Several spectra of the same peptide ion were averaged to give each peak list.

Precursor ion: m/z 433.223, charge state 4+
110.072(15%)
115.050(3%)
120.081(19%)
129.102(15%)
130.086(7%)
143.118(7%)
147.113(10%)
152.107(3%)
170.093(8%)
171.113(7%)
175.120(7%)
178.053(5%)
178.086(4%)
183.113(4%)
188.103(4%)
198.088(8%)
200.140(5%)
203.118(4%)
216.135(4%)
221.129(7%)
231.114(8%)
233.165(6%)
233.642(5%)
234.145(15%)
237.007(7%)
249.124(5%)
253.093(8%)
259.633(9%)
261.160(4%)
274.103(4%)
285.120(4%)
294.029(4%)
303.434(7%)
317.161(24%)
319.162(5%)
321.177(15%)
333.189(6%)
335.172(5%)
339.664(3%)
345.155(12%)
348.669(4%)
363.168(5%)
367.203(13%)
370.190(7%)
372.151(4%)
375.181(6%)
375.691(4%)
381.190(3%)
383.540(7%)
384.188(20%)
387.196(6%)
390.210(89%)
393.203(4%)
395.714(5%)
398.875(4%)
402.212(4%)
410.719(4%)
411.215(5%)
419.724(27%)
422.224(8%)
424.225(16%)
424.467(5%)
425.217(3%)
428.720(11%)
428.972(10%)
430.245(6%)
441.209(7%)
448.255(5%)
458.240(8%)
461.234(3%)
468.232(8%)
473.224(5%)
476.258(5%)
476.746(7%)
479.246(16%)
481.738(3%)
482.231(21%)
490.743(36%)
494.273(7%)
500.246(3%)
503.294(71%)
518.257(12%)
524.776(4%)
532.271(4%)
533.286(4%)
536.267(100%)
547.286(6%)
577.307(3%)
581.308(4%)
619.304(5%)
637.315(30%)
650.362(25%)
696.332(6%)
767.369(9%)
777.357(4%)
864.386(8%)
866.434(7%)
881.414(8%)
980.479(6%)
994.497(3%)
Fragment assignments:
147.113,y1
234.145,y2
321.177,y3
422.224,y4
479.246,y5
536.267,y6
637.315,y7
319.162,y7²⁺
253.093,b2
381.190,b3
494.273,b4
581.308,b5
696.332,b6
348.669,b6²⁺
767.369,b7
384.188,b7²⁺
866.434,b8
980.479,b9
490.743,b9²⁺
547.286,b10²⁺
398.875,b11³⁺
129.102,y1-H2O
130.086,y1-NH3
216.135,y2-H2O
461.234,y5-H2O
518.257,y6-H2O
259.633,y6-H2O²⁺
619.304,y7-H2O
476.258,b4-H2O
339.664,b6-H2O²⁺
375.181,b7-H2O²⁺
481.738,b9-H2O²⁺
482.231,b9-NH3²⁺
428.720,prec-H2O⁴⁺
428.972,prec-NH3⁴⁺
115.050,internal GG
143.118,internal AV-CO
171.113,internal AV
274.103,internal SDA
110.072,imm(H)
Candidate: HDKLSDAVNLTGGTSSK
Probability correct: 99%
PTMs: none
Chemical formula: C71H120N22O28
Calculated mass: 1728.8642 Da
Share of listed intensity explained: 46%
Backbone bonds with an ion: 15 of 16
Taxon: Escherichia coli
Order not fixed by the main ion series: H1-D2

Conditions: The sample derives from Escherichia coli. MS2 fragmentation method: HCD.